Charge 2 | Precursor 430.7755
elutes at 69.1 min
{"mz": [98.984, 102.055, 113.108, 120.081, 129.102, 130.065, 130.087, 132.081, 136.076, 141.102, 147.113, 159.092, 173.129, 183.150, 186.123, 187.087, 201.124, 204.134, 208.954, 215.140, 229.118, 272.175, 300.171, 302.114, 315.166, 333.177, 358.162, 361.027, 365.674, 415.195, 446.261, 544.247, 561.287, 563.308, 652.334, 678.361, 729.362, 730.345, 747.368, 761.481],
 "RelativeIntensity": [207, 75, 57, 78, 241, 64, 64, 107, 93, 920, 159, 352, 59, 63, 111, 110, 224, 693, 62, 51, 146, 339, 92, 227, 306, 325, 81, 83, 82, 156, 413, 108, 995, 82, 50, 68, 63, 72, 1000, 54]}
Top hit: VTLLLSSK
How sure: good
Modified residues: none
Elemental formula: C39H73N9O12
Calculated monoisotopic mass: 859.5379 Da
Bond coverage: 3 of 7
Precursor neutral mass: 859.536 Da
Residues whose order the peaks leave open: L3-S7
Ion assignments: y1-H2O 129.10; y1-NH3 130.09; y1 147.11; a2 173.13; b2 201.12; y7 761.48

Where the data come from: Biological source: Mus musculus. The digestion used trypsin. MS2 spectra: HCD, acquired on Orbitrap Exploris 480.